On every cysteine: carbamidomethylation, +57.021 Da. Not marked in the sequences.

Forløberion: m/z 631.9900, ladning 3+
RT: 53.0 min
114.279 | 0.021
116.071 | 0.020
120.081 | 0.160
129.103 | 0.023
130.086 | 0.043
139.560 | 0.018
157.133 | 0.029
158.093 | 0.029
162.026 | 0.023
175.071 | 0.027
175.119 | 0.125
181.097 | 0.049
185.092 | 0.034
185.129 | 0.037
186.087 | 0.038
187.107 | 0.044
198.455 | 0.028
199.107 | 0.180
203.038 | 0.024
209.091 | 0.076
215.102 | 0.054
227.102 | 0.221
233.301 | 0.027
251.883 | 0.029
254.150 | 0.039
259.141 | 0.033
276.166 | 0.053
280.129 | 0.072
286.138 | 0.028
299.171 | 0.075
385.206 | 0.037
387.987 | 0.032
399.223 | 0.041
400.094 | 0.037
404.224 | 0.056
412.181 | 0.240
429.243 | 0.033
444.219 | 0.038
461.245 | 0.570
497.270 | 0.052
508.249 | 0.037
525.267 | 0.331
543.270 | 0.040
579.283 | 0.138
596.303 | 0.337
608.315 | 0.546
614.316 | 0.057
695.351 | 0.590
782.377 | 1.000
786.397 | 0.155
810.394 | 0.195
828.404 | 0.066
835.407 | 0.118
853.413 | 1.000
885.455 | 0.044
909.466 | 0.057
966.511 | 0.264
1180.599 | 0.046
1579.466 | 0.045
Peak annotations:
175.12,y1
276.17,y2
404.22,y3
461.25,y4
608.32,y5
695.35,y6
782.38,y7
853.41,y8
966.51,y9
1180.60,y11
158.09,y1-NH3
259.14,y2-NH3
444.22,y4-NH3
835.41,y8-H2O
157.13,int(LA-CO)
175.07,int(SS)
185.13,int(LA)
186.09,int(AN)
187.11,int(VD-CO)
215.10,int(VD)
286.14,int(AVD)
299.17,int(ANL)
385.21,int(AVDV)
399.22,int(LAVD)
120.08,immonium F
ID: (carb)-TTANLAVDVIASSFGQTR (0.90)
Modified residues: carbamylation on the N-terminus | Monoisotopic mass: 1892.9592 Da | Mass error: -5.8 ppm | Intensity explained: 64% | Order not shown by the fragments: T1-V7, D8-V9

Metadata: Material from Homo sapiens was analysed. Protease used: trypsin. Dissociation method: HCD.